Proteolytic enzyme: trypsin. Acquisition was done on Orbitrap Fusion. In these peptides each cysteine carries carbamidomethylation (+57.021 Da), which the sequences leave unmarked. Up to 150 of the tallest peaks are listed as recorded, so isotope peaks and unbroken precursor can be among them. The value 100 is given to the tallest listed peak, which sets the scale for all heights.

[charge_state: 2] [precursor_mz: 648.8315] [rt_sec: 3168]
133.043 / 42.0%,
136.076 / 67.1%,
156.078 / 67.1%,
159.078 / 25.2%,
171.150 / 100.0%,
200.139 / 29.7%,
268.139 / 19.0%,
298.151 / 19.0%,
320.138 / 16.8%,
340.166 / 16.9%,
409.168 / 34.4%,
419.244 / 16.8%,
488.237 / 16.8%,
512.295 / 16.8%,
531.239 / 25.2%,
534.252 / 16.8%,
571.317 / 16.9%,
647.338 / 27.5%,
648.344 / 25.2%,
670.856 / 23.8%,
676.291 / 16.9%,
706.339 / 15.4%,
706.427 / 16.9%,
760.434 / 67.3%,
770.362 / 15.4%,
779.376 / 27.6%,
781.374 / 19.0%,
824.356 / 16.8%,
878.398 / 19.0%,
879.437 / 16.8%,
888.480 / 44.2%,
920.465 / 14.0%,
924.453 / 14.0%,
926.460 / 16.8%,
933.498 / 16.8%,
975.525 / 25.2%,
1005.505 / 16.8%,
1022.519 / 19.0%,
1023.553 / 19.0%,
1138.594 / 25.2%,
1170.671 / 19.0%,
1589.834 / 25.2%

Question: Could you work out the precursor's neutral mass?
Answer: 1295.648 Da. Working: subtract the proton mass 1.00728 from the m/z, then multiply by 2.

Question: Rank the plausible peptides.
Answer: SAYSQILDFPR (prob. 0.99)

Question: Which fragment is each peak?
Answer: 136.076 is immonium Y; 159.078 is b2; 409.168 is b4; 419.244 is y3; 760.434 is y6; 888.480 is y7; 975.525 is y8; 1138.594 is y9

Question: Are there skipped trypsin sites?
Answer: No missed cleavages.

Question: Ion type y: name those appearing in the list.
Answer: y3, y6, y7, y8 and y9.

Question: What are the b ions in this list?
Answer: b2 and b4.

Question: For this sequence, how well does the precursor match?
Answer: Computed m/z 648.8328, giving -2.0 ppm error.